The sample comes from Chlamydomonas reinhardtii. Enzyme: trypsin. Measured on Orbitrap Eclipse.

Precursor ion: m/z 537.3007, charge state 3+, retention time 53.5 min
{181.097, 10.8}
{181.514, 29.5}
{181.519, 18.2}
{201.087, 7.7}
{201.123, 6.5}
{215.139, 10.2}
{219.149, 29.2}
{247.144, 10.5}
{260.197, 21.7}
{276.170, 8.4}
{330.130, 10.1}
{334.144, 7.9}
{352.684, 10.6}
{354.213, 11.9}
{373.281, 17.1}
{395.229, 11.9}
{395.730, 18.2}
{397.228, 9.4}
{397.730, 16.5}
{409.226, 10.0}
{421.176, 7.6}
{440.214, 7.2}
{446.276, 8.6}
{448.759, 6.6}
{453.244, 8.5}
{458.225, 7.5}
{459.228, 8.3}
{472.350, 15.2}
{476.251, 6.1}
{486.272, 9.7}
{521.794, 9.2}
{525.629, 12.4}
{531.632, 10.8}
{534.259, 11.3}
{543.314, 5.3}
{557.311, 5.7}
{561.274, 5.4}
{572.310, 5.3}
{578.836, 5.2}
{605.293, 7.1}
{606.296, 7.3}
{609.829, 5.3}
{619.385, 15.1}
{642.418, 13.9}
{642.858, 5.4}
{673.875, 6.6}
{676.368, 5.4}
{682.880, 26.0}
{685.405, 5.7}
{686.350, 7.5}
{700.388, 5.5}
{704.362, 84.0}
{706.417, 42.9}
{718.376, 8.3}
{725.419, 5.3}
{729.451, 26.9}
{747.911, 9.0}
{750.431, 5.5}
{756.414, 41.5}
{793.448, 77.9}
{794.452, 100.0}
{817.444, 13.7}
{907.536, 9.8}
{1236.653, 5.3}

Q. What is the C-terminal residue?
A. Lysine [K].

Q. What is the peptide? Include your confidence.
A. VFKAEEISSM(ox)VLIK
How sure: 99%
Close rivals: none close

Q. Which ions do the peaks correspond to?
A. {"201.09": "internal-AE", "201.12": "internal-IS", "219.15": "a2", "247.14": "b2", "260.20": "y2", "276.17": "internal-FK", "330.13": "internal-AEE", "334.14": "internal-SM(ox)V", "352.68": "b6++", "373.28": "y3", "397.23": "y7++", "409.23": "b7++", "421.18": "internal-SSM(ox)V", "446.28": "b4", "458.23": "internal-KAEE", "472.35": "y4", "476.25": "internal-FKAE", "557.31": "b5-H2O", "619.39": "y5", "642.42": "y6-CH4SO", "676.37": "a6", "686.35": "b6-H2O", "704.36": "b6", "706.42": "y6", "729.45": "y7-CH4SO", "793.45": "y7", "817.44": "b7"}

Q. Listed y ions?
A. y2, y3, y4, y5, y6 and y7.

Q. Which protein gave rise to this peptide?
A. Heat shock 70 kDa protein (HSP70, P25840), residues 115 to 128 (other genes whose proteins hold it: 1).

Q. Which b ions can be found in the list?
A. b2, b4, b6 and b7.